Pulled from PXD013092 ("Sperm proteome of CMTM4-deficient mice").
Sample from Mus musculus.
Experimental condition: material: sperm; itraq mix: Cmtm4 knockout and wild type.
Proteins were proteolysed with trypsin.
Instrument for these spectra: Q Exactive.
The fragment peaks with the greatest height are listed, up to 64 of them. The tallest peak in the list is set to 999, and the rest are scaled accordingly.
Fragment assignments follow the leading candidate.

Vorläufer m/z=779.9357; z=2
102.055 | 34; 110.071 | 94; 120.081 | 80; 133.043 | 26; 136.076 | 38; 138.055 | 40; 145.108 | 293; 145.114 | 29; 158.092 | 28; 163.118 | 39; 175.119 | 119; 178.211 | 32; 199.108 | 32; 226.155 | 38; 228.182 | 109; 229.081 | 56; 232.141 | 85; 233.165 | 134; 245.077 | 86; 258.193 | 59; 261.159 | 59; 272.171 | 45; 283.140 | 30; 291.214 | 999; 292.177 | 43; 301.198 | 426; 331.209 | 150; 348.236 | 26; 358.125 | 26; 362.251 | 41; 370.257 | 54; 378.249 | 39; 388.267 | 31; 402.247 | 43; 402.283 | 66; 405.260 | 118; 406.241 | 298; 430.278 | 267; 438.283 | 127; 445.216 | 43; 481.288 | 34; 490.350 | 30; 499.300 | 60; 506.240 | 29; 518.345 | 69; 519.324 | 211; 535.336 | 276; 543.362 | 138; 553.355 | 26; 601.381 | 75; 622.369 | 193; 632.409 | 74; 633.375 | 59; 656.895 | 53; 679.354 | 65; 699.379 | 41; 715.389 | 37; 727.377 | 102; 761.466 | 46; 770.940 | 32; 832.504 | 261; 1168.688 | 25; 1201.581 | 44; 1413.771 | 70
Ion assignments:
291.21 → y1
438.28 → y2
535.34 → y3
622.37 → y4
832.50 → y6
601.38 → y8++
229.08 → b2
358.13 → b3
727.38 → b5
656.90 → y9-H2O++
699.38 → a5
770.94 → p-H2O++
481.29 → int. EPK(itraq4)-H2O
499.30 → int. EPK(itraq4)
102.06 → imm E
120.08 → imm F
145.11 → whole tag
Match: (ac)-ADEPK(itraq4)PISPFK(itraq4) [high, 99%]
PTMs: acetylation on the N-terminus, an iTRAQ 4-plex tag on K5 and an iTRAQ 4-plex tag on K11
Chemical formula: C67[13C]6H115N15[15N]2O20
Calculated monoisotopic mass: 1557.8646 Da
Precursor mass error: -5.0 ppm
Matched intensity: 43%
Organism: Mus musculus
Neutral mass: 1557.857 Da
Order not shown by the fragments: A1-D2, P4-K5, P6-I7